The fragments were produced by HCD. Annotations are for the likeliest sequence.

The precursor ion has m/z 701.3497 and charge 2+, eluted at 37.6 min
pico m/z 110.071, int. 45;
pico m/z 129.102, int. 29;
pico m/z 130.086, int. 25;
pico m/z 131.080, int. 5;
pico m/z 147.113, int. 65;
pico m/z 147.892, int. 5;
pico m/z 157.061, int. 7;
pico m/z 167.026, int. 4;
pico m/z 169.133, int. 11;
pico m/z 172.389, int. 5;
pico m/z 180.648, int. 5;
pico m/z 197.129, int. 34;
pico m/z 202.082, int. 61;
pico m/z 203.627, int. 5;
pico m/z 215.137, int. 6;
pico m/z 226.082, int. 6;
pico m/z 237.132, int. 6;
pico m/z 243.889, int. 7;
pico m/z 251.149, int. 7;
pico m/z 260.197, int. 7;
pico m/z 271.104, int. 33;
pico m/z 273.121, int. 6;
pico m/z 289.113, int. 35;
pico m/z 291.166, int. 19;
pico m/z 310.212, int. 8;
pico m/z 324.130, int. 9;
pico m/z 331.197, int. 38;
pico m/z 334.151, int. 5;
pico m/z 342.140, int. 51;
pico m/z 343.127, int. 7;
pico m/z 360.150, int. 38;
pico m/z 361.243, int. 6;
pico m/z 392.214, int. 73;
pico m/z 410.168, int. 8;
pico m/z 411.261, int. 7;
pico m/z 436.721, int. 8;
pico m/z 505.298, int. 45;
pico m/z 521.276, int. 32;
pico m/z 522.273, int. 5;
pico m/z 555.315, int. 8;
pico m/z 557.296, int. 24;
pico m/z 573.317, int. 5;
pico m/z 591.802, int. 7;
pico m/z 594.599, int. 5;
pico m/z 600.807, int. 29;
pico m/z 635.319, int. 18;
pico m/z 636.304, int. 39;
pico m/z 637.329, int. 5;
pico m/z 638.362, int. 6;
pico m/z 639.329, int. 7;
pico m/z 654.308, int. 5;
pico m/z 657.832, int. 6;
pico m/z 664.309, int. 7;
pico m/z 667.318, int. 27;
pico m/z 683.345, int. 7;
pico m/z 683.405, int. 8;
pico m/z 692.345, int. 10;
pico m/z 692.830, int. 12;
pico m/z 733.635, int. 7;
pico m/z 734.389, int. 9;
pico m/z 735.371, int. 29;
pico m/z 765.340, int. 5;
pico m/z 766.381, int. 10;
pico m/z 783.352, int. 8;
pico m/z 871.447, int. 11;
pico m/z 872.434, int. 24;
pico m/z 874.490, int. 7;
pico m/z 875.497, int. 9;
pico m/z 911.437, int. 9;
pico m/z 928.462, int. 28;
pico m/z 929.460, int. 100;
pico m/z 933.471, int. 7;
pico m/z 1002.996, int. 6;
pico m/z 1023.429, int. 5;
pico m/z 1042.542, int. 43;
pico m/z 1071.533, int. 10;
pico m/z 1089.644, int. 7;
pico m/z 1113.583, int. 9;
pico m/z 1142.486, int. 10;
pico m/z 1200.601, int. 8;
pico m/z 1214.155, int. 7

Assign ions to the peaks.
110.071	imm. H
129.102	y1-H2O
130.086	y1-NH3
147.113	y1
197.129	int TI-H2O
202.082	b2
215.137	int TI
260.197	y2
271.104	b3-H2O
273.121	int NSA
289.113	b3
342.140	b4-H2O
343.127	b4-NH3
360.150	b4
361.243	y3
436.721	y7++
521.276	y4
557.296	y10++
591.802	y11-H2O++
600.807	y11++
636.304	y5
657.832	y12++
667.318	b7
692.345	p-H2O++
692.830	p-NH3++
735.371	y6
766.381	b8
872.434	y7
911.437	y8-H2O
929.460	y8
1023.429	b10-H2O
1042.542	y9
1113.583	y10
1142.486	b11
1200.601	y11

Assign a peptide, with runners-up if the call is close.
1. SNSALGHVN(+0.98)C(+57.02)TIK (strong)

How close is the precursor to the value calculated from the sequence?
Calculation gives m/z 701.3432, hence an error of +9.3 ppm.

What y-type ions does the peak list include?
y1, y2, y3, y4, y5, y6, y7, y8, y9, y10, y11 and y12.

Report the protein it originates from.
Reticulon-4 (RTN4, Q9NQC3), residues 1092 to 1104.

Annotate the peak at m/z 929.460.
The peak at m/z 929.460 is the ion y8, which here means the last 8 residues (GHVNCTIK), charge 1+.